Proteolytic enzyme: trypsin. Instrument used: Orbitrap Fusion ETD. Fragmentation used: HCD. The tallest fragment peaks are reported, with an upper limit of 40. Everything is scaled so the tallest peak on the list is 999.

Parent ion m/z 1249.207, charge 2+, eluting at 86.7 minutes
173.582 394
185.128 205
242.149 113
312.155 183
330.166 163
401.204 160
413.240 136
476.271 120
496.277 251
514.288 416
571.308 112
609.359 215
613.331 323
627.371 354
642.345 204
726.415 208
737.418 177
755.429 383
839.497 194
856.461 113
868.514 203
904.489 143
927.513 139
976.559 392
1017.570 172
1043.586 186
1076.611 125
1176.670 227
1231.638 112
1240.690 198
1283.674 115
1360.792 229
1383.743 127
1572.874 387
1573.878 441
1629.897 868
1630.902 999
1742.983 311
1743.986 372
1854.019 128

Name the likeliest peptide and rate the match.
ALLDTLQLGPDALTVHLIHEVTK (high, 99%)

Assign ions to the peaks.
185.13 → b2
242.15 → internal-LQ
312.16 → internal-LDT-H2O
330.17 → internal-LDT
401.20 → internal-DALT
413.24 → b4
476.27 → y4
496.28 → b5-H2O
514.29 → b5
609.36 → b6-H2O
613.33 → y5
627.37 → b6
726.42 → y6
737.42 → b7-H2O
755.43 → b7
839.50 → y7
868.51 → b8
927.51 → y17-NH3²⁺
976.56 → y8
1176.67 → y10
1240.69 → prec-NH3²⁺
1360.79 → y12
1572.87 → y14
1573.88 → y14 M+1
1629.90 → y15
1630.90 → y15 M+1
1742.98 → y16
1743.99 → y16 M+1
1854.02 → y17-NH3

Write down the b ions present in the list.
b2, b4, b5, b6, b7 and b8.

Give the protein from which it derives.
Neutral alpha-glucosidase AB (Ganab, Q8BHN3), residues 62 to 84.